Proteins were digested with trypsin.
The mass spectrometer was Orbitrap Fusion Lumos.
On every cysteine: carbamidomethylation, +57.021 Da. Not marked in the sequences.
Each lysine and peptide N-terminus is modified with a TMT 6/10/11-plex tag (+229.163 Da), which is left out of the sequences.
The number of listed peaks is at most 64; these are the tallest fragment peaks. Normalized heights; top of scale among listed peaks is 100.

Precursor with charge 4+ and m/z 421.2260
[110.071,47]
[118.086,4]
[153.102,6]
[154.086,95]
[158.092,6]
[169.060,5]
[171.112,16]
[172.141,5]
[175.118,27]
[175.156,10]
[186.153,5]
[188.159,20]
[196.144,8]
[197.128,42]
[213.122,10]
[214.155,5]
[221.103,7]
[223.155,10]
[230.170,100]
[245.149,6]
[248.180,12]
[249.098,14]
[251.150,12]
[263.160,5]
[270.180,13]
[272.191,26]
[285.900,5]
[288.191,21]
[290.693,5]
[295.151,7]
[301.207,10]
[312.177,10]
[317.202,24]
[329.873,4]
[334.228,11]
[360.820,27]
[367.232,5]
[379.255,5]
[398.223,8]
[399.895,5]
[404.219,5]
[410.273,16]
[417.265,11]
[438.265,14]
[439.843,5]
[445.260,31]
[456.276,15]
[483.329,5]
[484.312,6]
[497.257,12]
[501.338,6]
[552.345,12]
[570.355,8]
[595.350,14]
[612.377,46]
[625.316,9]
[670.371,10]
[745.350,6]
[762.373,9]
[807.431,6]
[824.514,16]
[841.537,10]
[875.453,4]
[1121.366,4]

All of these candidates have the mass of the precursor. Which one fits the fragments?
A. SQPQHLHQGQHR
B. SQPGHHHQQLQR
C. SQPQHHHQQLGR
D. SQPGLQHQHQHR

It is A, SQPQHLHQGQHR. Totals of matched b and y ions: 11 for A, 3 for B, 7 for C and 4 for D.

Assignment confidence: firm, 99%
Identified fragments:
- immonium H, 110.071
- y1-NH3, 158.092
- y1, 175.118
- cleaved tag, 230.170
- y9^4, 285.900
- y2-NH3, 295.151
- y2, 312.177
- b1, 317.202
- b5^2, 404.219
- a2, 417.265
- b2, 445.260
- y4, 497.257
- y5, 625.316
- b4, 670.371
- y6-NH3, 745.350
- y6, 762.373
- b5, 807.431
- y7, 875.453